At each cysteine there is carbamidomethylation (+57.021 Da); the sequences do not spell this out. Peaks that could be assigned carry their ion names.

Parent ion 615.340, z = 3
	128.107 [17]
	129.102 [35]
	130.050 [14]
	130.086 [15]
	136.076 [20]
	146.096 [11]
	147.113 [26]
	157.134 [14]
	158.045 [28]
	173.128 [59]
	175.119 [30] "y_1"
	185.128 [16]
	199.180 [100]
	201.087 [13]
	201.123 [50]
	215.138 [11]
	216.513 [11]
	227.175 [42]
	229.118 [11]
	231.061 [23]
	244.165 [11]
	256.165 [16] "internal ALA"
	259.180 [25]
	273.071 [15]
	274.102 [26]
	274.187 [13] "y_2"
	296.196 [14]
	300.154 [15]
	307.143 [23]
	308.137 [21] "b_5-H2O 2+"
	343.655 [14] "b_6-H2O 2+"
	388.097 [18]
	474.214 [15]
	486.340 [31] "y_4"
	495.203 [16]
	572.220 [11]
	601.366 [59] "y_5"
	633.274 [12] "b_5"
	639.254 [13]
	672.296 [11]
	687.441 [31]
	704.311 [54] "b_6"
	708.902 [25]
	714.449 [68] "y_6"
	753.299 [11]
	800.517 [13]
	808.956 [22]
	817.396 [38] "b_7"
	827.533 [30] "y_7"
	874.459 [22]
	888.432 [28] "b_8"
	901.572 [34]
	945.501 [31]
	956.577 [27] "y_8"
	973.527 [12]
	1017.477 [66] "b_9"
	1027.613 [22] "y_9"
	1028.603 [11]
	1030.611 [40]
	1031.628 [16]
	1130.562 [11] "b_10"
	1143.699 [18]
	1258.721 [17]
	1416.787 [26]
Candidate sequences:
1. RSCQTALAEILDVLVR (confident)
PTMs: only the fixed ones | Elemental formula: C78H138N24O25S | Calculated mass: 1842.9986 Da | Explained intensity: 34% | Bonds covered: 10 of 15 | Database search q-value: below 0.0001 | Precursor neutral mass: 1842.998 Da
Likely co-fragmented peptide: ILSISADIETIGEILKK/3 at m/z 615.03, with y_1 147.113, b_2 227.175, y_6 687.441, y_7 800.517, y_8 901.572, y_9 1030.611, y_10 1143.699, y_11 1258.721, y_13 1416.787

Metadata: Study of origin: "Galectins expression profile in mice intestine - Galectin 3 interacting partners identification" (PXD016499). The sample is from Mus musculus. Conditions of this sample: strain: C57BL/6; material: jejunum enterocytes. Cleavage enzyme: trypsin. MS/MS fragmentation: HCD.